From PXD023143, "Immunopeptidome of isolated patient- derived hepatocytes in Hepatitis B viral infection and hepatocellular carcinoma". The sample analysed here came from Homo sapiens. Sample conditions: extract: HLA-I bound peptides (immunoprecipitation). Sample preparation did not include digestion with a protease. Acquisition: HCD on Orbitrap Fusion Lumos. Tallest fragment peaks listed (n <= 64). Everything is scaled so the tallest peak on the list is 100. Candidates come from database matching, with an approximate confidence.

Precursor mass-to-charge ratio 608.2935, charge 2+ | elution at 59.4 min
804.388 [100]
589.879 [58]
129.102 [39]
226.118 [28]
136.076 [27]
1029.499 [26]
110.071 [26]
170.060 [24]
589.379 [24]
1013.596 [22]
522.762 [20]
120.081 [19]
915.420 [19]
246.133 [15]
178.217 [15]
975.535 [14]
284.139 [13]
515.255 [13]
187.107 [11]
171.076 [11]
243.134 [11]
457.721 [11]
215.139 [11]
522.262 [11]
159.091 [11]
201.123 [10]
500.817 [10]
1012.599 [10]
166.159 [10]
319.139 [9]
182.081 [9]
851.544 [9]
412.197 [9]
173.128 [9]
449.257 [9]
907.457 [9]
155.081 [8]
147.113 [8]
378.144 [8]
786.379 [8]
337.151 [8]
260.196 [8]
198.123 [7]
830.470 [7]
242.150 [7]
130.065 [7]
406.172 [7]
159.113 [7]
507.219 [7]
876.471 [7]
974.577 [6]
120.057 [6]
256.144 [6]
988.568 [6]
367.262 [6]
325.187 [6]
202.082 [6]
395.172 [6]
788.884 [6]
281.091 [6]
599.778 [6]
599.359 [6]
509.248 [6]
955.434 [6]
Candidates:
#1 WPQPVTTSHY (high, 99%)
Chemical formula: C57H78N14O16 | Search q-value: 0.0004 | Organism: Homo sapiens
Ion assignments:
- imm. H, 110.071
- imm. Y, 136.076
- imm. W, 159.091
- y1, 182.081
- a2, 256.144
- b2, 284.139
- y2, 319.139
- int QPV, 325.187
- b3-NH3, 395.172
- y3, 406.172
- b3, 412.197
- y8-H2O 2+, 457.721
- y4, 507.219
- b4, 509.248
- y9 2+, 515.255
- parent-NH3 2+, 599.778
- y7-H2O, 786.379
- y7, 804.388
- y8-NH3, 915.420
- y9, 1029.499